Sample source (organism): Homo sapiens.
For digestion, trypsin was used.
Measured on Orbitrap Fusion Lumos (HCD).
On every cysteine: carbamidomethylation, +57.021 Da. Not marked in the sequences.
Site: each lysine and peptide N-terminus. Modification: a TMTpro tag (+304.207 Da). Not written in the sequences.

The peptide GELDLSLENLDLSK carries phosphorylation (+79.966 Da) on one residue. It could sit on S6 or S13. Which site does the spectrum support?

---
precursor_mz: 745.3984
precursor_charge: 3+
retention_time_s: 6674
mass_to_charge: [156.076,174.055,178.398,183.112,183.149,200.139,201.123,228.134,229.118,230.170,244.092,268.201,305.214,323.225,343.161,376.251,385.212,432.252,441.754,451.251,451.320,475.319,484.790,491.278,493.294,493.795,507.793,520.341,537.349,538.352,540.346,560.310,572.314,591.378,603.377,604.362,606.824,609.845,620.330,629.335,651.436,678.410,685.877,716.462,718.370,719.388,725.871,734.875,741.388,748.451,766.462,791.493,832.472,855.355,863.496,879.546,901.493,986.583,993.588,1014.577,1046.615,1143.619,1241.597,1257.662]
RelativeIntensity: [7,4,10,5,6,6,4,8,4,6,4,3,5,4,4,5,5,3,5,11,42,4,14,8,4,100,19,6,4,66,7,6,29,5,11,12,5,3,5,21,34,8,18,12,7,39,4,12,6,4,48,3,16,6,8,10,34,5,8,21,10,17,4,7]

site: S6 | peptide: GELDLS[Phospho]LENLDLSK. Ion(s) y2 at 538.352, y3 at 651.436 and y4 at 766.462: match for S6, no match for S13.

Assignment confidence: 99%
Explained peaks:
538.352  y2
766.462  y4
451.320  y1
719.388  b4
901.493  b6-H3PO4
651.436  y3
1014.577  b7-H3PO4
1143.619  b8-H3PO4
832.472  b5
604.362  b3
879.546  y5
228.134  internal NL
491.278  b2
993.588  y6
1257.662  b9-H3PO4
520.341  y2-H2O
200.139  internal NL-CO
305.214  tag ion
183.112  internal LS-H2O
748.451  y4-H2O
343.161  internal NLD
244.092  internal EN
201.123  internal LS
1241.597  b8
229.118  internal LD
609.845  y8-NH3^2